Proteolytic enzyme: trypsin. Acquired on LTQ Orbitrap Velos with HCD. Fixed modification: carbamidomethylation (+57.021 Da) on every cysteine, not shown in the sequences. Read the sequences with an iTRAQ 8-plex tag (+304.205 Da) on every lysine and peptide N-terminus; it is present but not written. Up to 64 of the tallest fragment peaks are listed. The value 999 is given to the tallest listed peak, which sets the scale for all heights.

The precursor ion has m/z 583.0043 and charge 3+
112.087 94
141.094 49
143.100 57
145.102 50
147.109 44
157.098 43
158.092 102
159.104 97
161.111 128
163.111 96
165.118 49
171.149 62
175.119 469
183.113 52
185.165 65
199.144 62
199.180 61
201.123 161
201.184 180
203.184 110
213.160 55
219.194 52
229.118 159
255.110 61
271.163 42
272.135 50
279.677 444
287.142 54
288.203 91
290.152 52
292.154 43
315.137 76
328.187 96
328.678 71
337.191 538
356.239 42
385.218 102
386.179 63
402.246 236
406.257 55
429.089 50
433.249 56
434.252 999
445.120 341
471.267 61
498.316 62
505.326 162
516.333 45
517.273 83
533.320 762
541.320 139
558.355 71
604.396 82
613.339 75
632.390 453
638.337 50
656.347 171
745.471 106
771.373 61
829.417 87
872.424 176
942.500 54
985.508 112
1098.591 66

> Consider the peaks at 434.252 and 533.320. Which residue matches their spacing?
A residue mass of 99.068, that of valine (V), matches the observed gap of 99.068.

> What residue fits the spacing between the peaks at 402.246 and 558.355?
The step is 156.109; arginine (R) has residue mass 156.101 and matches it.

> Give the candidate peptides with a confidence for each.
EVVLLTDDRNLR
Chance of being right: 0.99
Could also be: -

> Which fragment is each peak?
R-NH3 immonium	112.087
y1-NH3	158.092
VV-CO internal	171.149
y1	175.119
VL-CO internal	185.165
VV internal	199.144
VL internal	213.160
y4-NH3 2+	271.163
DR internal	272.135
y4 2+	279.677
y2	288.203
y5-H2O 2+	328.187
y5-NH3 2+	328.678
y5 2+	337.191
y3-NH3	385.218
DRN internal	386.179
y3	402.246
a1	406.257
b1	434.252
a2	505.326
b2	533.320
y4-NH3	541.320
y4	558.355
a3	604.396
b3	632.390
y5-NH3	656.347
b4	745.471
y6-NH3	771.373
y7-NH3	872.424
y8-NH3	985.508
y9-NH3	1098.591